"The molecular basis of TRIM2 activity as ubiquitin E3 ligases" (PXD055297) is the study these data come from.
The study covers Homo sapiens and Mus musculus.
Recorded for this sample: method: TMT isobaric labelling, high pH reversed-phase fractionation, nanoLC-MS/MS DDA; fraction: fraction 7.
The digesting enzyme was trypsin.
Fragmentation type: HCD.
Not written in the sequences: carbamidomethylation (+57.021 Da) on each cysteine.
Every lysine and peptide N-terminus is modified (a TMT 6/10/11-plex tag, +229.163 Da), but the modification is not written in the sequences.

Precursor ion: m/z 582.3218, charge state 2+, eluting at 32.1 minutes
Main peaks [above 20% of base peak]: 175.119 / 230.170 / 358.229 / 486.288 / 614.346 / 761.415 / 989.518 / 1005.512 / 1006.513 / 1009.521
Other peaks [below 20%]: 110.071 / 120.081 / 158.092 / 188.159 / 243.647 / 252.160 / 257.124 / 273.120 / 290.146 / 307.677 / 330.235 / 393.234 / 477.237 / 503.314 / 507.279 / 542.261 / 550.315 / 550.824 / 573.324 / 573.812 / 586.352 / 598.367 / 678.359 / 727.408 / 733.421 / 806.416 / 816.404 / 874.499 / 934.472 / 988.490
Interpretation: QQQFLDR
ID confidence: very strong, 99%
Elemental formula: C48[13C]4H83N14[15N]O15
Matched intensity: 62%
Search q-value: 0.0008
Precursor neutral mass: 1162.629 Da
Order not shown by the fragments: none
Fragment assignments: [(120.081, "immonium F"), (158.092, "y(1)-NH3+"), (175.119, "y(1)+"), (230.170, "cleaved tag"), (257.124, "internal-QQ"), (273.120, "y(2)-NH3+"), (290.146, "y(2)+"), (330.235, "a(1)+"), (358.229, "b(1)+"), (486.288, "b(2)+"), (573.812, "precursor-NH3++"), (586.352, "a(3)+"), (614.346, "b(3)+"), (678.359, "y(5)+"), (733.421, "a(4)+"), (761.415, "b(4)+"), (806.416, "y(6)+"), (874.499, "b(5)+"), (989.518, "b(6)+")]